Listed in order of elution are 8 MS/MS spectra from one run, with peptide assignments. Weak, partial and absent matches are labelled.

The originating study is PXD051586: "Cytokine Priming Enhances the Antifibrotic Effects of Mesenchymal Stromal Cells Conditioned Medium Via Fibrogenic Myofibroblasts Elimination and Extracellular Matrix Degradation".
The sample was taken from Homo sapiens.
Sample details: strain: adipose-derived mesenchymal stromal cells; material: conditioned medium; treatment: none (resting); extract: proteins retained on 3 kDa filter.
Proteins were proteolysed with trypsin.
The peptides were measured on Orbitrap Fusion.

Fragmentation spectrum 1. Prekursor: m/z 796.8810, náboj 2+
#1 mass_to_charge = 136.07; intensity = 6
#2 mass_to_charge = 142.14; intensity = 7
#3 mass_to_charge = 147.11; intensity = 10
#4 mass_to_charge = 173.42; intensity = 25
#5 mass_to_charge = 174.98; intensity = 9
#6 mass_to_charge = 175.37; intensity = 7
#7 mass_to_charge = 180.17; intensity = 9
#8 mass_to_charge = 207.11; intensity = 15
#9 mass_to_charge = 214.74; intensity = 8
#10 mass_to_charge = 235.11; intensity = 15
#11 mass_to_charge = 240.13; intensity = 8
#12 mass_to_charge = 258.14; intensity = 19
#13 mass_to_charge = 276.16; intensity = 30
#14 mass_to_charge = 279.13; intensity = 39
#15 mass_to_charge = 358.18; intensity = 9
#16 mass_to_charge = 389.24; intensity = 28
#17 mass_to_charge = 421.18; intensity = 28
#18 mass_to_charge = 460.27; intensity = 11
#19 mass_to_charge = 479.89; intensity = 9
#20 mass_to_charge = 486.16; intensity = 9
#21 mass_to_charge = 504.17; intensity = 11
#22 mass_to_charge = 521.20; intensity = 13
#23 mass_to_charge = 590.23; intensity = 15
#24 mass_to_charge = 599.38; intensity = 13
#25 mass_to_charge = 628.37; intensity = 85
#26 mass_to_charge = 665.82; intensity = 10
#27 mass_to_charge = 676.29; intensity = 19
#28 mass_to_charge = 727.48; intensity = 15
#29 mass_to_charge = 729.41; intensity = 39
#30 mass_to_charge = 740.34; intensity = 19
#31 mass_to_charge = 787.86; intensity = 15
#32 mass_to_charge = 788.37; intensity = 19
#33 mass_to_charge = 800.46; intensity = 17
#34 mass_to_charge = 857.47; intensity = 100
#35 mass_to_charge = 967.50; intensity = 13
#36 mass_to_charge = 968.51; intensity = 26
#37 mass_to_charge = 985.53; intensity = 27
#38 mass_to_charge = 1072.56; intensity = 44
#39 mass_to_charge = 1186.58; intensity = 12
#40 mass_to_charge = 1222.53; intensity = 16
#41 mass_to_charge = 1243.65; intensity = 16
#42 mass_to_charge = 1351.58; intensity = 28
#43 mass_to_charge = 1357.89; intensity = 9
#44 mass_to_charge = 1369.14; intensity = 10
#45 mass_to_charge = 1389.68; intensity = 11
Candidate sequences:
- FSDGNSQGATPAAIEK, probability 0.99
Elemental formula: C67H105N19O26 | Bond coverage: 11 of 15 | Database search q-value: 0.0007 | Organism: Homo sapiens
Labelled peaks:
147.11: y1
207.11: a2
235.11: b2
240.13: PAA internal
258.14: y2-H2O
276.16: y2
389.24: y3
460.27: y4
504.17: b5-NH3
521.20: b5
590.23: b6-H2O
628.37: y6
729.41: y7
787.86: precursor-H2O^2
788.37: precursor-NH3^2
800.46: y8
857.47: y9
967.50: y10-H2O
968.51: y10-NH3
985.53: y10
1072.56: y11

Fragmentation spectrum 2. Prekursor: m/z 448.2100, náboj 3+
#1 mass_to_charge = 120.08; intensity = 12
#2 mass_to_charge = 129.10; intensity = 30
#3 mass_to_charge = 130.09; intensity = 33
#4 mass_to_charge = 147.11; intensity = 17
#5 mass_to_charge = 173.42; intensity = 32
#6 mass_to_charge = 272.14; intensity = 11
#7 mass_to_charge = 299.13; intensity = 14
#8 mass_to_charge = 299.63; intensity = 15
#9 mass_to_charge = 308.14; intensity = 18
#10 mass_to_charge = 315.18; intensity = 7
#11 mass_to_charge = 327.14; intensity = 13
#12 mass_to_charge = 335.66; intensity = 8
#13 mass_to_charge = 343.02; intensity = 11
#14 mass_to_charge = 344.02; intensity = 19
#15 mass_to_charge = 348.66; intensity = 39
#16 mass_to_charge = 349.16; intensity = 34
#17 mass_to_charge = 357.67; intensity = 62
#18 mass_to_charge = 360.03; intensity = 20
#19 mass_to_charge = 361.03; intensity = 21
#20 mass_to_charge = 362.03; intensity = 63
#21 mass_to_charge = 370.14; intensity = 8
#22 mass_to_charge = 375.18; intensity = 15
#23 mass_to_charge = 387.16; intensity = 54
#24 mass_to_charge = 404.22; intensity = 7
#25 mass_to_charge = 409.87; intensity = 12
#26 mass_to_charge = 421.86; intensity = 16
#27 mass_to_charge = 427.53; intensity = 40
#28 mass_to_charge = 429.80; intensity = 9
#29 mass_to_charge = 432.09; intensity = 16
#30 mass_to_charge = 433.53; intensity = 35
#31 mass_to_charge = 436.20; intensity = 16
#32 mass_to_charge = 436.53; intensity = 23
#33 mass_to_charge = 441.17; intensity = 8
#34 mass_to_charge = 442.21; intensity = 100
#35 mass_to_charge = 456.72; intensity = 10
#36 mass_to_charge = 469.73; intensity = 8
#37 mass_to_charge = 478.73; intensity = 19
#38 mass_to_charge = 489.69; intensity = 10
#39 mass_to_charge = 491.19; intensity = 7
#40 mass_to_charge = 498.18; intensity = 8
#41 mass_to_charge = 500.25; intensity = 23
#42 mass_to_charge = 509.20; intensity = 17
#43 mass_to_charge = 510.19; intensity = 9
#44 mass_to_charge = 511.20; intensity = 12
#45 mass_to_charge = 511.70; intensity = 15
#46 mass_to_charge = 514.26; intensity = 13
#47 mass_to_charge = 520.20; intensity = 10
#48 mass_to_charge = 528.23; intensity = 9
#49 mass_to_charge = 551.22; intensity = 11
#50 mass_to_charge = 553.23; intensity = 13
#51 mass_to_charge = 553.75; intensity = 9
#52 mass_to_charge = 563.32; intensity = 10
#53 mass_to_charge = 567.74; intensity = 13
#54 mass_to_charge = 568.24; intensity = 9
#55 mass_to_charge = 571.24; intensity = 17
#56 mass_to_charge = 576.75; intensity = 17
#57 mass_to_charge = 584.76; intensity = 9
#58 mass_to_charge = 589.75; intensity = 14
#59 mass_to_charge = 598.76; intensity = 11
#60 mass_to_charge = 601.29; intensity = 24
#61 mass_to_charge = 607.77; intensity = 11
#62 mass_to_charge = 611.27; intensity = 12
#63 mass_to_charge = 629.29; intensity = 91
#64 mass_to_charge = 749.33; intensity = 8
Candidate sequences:
- DRDLEVDTTLK + a calcium ion in place of two protons (+37.947 Da) (site open), probability 0.90
Organism: Homo sapiens
Labelled peaks:
129.10: y1-H2O
130.09: y1-NH3
147.11: y1
272.14: b2
299.13: y5-H2O^2
299.63: y5-NH3^2
308.14: y5^2
348.66: y6-H2O^2
349.16: y6-NH3^2
357.67: y6^2
370.14: b3-NH3
387.16: b3
409.87: y10^3
441.17: b7^2
442.21: precursor-H2O^3
469.73: y8-H2O^2
478.73: y8^2
500.25: b4
514.26: RDLE internal
589.75: b10-H2O^2
598.76: b10^2
601.29: a5
611.27: b5-H2O
629.29: b5

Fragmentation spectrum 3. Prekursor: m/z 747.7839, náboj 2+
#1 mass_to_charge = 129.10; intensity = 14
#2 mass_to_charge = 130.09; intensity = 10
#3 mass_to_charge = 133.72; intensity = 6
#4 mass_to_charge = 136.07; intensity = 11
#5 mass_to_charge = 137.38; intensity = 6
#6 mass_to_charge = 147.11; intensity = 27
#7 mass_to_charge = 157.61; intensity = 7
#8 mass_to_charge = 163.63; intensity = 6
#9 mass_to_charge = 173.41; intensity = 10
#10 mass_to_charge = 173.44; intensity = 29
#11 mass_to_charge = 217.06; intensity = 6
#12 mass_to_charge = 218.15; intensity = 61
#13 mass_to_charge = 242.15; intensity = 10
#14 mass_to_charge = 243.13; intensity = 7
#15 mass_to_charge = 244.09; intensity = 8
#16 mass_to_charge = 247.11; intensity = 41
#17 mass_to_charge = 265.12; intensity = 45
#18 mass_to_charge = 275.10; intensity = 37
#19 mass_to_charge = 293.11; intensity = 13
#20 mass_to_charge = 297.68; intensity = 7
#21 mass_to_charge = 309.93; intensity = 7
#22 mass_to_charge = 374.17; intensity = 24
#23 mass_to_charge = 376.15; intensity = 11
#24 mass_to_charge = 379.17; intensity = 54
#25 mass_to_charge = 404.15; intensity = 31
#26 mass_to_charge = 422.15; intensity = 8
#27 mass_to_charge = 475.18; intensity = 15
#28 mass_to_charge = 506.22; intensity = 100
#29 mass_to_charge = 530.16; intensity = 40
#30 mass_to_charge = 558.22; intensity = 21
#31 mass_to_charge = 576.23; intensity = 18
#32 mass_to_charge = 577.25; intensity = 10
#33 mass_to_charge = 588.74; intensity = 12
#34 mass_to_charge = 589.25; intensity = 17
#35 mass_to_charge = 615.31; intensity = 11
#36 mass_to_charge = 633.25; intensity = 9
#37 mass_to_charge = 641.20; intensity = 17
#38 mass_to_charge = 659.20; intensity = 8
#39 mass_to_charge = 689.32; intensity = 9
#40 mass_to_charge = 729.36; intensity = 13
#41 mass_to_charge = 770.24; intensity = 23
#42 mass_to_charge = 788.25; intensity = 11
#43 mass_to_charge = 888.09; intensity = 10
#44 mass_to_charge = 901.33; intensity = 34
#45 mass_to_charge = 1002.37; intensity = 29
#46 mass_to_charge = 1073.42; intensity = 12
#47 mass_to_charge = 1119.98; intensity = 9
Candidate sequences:
- EYEATLEEC[Trioxidation]C[Carboxymethyl]AK, probability 0.90
Elemental formula: C59H91N13O28S2 | Bond coverage: 10 of 11 | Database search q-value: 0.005 | Organism: Bos taurus
Labelled peaks:
129.10: y1-H2O
130.09: y1-NH3
136.07: Imm-Y
147.11: y1
218.15: y2
243.13: LE internal
265.12: a2
275.10: b2-H2O
293.11: b2
379.17: y3
404.15: b3-H2O
422.15: b3
475.18: b4-H2O
530.16: y4
576.23: b5-H2O
641.20: y5-H2O
659.20: y5
689.32: b6-H2O
770.24: y6-H2O
788.25: y6
901.33: y7
1002.37: y8
1073.42: y9

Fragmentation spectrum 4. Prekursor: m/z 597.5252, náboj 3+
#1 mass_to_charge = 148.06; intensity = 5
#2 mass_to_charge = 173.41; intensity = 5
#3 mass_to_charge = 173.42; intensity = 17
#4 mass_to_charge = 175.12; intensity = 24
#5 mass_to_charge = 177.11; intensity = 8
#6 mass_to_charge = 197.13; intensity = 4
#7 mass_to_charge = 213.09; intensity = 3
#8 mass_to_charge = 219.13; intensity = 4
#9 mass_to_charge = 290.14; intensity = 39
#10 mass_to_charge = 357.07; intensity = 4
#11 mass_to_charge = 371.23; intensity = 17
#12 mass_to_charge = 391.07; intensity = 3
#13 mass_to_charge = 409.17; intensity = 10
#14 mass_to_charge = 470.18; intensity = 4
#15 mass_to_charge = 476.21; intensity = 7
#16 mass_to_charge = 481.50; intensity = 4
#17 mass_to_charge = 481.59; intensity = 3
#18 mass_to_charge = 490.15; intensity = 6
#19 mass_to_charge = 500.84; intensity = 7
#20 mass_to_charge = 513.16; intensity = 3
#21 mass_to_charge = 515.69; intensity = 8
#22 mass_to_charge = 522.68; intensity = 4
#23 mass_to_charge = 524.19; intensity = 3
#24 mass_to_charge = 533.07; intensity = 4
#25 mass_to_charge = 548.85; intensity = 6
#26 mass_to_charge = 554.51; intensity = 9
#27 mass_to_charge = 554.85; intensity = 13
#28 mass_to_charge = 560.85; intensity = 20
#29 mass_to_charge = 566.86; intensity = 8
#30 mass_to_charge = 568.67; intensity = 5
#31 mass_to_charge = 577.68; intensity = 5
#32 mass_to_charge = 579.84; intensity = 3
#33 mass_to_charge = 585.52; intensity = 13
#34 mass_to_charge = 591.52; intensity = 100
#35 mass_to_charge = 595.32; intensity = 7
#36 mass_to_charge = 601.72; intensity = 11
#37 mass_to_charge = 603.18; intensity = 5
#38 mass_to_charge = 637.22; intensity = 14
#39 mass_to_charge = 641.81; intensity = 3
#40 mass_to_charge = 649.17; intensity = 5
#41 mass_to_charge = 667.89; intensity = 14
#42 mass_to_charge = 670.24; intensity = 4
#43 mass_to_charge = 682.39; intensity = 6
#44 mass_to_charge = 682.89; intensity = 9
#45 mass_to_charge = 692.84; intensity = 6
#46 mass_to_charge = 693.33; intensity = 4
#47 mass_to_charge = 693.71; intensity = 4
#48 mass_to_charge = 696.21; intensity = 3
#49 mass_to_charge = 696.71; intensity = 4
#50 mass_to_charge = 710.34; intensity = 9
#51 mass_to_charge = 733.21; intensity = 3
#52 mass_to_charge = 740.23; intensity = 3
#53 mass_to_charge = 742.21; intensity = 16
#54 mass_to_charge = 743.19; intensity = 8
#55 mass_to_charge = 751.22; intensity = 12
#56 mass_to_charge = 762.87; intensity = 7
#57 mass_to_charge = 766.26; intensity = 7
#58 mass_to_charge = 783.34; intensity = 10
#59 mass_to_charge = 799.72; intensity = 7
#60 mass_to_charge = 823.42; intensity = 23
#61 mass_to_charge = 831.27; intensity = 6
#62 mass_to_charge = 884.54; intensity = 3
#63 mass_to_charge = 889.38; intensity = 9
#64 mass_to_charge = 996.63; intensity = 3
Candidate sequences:
- EC[Carboxymethyl]C[Carboxymethyl]HGDLLEC[Carboxymethyl]ADDR with a calcium ion in place of two protons (+37.947 Da); the site is not settled, probability 0.90
Labelled peaks:
175.12: y1
290.14: y2
391.07: b6-H2O^2
476.21: y4
500.84: y12^3
513.16: b8^2
554.51: y13^3
568.67: b9-H2O^2
577.68: b9^2
591.52: precursor-H2O^3
601.72: y10^2
637.22: y5
649.17: b10-H2O^2
670.24: y11^2
693.71: b11^2
742.21: b12-H2O^2
751.22: b12^2
766.26: y6
799.72: b13-H2O^2
831.27: y13^2

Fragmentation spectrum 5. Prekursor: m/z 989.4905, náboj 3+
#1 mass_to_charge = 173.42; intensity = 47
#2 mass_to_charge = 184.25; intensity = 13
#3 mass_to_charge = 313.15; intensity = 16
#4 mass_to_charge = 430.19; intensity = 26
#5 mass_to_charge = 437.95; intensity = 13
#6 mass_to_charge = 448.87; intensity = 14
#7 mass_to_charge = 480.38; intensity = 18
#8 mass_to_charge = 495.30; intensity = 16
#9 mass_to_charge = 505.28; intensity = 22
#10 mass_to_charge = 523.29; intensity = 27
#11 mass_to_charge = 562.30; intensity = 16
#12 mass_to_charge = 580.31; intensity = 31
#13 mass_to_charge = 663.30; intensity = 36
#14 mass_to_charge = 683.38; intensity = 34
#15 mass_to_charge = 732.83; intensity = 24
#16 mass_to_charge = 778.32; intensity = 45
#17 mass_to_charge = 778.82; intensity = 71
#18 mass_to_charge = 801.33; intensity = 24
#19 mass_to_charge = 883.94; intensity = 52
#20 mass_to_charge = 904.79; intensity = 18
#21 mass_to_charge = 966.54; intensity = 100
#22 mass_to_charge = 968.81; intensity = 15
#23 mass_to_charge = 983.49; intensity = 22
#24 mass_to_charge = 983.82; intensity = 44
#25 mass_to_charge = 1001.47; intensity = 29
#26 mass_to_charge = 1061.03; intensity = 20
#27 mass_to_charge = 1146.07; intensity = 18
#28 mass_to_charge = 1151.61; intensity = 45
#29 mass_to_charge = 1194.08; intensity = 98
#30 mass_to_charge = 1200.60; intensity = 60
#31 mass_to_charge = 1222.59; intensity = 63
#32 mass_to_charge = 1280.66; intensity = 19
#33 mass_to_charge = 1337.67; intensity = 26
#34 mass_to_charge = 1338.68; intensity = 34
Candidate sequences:
- GPTGPIGP[Oxidation]P[Oxidation]GPAGQP[Oxidation]GDKGEGGAP[Oxidation]GLP[Oxidation]GIAGPR, probability 0.15
- GPTGPIGPP[Oxidation]GP[Oxidation]AGQP[Oxidation]GDKGEGGAP[Oxidation]GLP[Oxidation]GIAGPR, probability 0.15
Labelled peaks, taking the likeliest candidate:
313.15: b4
430.19: DKGE internal
495.30: a6
505.28: b6-H2O
523.29: b6
562.30: b7-H2O
580.31: b7
683.38: y7
966.54: y10
983.49: precursor-H2O^3
983.82: precursor-NH3^3
1151.61: y13
1194.08: y26^2
1222.59: y27^2
1280.66: y14
1337.67: y15
1338.68: y15 M+1

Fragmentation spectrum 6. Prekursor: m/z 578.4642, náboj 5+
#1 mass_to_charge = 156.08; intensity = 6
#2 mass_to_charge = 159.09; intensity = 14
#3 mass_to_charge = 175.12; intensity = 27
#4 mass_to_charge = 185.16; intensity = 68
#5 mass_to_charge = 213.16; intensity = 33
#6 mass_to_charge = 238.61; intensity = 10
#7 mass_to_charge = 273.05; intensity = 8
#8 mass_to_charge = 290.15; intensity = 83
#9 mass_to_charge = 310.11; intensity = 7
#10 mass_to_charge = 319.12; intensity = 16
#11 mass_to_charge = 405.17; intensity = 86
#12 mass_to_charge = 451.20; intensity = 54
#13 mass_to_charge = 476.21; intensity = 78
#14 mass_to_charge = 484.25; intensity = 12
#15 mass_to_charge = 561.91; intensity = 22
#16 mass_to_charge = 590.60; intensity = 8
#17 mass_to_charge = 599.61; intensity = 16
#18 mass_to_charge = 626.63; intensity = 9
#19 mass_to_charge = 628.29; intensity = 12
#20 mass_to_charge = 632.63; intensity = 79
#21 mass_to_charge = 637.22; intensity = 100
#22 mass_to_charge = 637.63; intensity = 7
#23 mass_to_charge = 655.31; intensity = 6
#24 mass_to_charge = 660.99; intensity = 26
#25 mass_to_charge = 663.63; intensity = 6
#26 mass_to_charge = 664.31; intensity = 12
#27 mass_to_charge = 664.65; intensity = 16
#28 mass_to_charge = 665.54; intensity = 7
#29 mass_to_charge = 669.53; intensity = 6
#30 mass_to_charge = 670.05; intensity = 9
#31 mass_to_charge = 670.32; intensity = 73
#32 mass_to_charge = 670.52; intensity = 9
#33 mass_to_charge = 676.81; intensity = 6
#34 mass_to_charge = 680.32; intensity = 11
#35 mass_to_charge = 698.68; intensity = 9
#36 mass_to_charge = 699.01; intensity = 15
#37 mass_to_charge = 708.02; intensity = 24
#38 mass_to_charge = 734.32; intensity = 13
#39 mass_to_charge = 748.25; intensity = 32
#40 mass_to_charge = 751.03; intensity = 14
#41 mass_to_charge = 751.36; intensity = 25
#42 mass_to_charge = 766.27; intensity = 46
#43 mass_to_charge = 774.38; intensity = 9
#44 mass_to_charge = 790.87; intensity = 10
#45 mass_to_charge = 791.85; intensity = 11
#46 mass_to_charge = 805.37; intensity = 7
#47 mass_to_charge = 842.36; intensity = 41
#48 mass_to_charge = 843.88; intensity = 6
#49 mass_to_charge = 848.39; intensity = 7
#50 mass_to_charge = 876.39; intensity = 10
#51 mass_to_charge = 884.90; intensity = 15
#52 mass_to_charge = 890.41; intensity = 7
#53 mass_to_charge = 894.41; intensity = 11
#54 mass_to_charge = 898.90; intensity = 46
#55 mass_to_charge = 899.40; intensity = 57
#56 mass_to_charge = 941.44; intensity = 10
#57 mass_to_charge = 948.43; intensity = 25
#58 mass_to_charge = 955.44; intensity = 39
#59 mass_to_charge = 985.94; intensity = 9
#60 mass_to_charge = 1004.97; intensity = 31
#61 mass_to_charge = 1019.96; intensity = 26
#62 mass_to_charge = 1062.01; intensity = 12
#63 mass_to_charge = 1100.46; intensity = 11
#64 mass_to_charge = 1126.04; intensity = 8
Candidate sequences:
- LVTDLTKVHKEC[Carboxymethyl]C[Carboxymethyl]HGDLLEC[Carboxymethyl]ADDR selected as M+1, probability 0.90
Elemental formula: C118H191N33O45S3 | Bond coverage: 9 of 23 | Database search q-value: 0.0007 | Organism: Bos taurus
Labelled peaks:
175.12: y1
185.16: a2
213.16: b2
238.61: y4^2
290.15: y2
310.11: y5-H2O^2
319.12: y5^2
405.17: y3
476.21: y4
632.63: b16^3
637.22: y5
670.32: b17^3
708.02: b18^3
748.25: y6-H2O
751.03: b19^3
751.36: b19^3 M+1
766.27: y6
948.43: b16^2
1004.97: b17^2
1126.04: b19^2

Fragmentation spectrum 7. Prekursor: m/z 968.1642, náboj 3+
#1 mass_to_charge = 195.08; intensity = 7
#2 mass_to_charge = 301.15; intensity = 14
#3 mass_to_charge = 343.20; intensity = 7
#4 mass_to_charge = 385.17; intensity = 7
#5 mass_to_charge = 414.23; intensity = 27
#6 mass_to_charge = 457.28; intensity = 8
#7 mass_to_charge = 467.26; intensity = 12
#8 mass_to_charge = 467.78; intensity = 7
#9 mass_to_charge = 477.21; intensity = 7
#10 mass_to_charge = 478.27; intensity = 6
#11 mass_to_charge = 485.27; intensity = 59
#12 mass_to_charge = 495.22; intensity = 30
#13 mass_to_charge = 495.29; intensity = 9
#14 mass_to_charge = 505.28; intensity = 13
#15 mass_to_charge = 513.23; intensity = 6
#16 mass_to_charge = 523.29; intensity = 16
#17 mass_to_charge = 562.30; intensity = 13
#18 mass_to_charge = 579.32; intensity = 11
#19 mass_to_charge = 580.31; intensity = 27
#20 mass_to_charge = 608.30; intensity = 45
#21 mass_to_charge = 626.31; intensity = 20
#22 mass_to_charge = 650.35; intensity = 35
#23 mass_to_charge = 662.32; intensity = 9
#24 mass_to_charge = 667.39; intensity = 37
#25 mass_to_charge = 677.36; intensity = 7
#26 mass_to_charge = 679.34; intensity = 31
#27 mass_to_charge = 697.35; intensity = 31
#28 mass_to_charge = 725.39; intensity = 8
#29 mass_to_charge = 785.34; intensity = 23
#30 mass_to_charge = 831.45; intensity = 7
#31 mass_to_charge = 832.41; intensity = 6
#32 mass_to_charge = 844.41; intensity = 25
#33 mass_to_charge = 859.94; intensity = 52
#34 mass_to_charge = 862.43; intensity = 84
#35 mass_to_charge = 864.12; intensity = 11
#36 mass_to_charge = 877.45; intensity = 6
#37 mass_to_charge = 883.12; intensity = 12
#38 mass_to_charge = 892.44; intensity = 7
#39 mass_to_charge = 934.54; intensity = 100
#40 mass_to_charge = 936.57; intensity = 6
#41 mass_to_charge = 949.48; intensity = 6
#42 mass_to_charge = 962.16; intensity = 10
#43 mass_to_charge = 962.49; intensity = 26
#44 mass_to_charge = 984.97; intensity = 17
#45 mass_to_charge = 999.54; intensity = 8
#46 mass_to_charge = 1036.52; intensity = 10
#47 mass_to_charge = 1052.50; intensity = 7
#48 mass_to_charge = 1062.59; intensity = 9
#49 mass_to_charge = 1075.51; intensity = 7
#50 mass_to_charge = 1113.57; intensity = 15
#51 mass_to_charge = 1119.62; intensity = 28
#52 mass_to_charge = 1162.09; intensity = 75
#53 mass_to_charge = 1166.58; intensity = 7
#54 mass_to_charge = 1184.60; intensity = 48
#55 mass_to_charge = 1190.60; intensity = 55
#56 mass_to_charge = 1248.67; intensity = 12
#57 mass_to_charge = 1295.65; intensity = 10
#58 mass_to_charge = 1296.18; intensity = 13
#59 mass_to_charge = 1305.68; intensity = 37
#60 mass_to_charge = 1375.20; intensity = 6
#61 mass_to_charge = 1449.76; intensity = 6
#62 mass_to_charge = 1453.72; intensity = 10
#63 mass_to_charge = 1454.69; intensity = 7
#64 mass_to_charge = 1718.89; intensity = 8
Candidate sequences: unassigned

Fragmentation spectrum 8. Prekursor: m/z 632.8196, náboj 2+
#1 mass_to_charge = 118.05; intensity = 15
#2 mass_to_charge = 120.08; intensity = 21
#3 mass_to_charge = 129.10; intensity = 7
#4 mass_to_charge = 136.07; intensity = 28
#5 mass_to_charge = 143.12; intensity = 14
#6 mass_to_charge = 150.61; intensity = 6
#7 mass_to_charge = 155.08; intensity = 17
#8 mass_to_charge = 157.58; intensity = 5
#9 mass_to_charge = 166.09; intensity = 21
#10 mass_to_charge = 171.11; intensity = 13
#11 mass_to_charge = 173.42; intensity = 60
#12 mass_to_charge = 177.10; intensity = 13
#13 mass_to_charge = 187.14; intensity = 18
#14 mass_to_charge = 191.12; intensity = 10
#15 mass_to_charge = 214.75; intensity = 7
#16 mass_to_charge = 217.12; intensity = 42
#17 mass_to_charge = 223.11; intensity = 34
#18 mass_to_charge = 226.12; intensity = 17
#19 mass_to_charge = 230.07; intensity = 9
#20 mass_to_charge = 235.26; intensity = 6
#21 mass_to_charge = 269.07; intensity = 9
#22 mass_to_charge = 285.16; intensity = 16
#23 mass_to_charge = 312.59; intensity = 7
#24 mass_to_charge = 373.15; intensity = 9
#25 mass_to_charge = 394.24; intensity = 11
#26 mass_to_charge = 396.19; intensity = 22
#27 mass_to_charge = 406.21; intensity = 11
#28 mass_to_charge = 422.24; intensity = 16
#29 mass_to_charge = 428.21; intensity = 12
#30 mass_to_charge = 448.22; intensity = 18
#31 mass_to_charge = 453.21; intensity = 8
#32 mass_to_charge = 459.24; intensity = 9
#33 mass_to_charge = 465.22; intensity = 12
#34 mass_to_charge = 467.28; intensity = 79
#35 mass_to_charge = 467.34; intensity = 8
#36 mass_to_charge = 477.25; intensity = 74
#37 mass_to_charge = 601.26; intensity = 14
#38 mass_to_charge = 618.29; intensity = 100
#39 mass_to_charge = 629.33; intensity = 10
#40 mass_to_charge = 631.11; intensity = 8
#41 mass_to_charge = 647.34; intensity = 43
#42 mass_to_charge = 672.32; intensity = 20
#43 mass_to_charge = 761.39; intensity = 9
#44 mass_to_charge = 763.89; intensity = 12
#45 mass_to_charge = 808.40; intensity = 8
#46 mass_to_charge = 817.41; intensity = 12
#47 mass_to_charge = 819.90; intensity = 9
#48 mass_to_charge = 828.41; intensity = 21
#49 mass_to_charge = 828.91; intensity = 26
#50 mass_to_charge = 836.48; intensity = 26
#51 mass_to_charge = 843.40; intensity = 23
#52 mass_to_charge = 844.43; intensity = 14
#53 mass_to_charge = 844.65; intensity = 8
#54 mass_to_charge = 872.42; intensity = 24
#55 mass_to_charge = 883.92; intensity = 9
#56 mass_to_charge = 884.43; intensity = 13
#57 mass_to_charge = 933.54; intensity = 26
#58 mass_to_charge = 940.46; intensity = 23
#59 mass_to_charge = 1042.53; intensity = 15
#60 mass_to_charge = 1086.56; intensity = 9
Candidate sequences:
- GLPGPP[Oxidation]GPQGESR, probability 0.25
Labelled peaks:
143.12: a2
171.11: b2
422.24: b5
448.22: y4
817.41: b9
843.40: y8
940.46: y9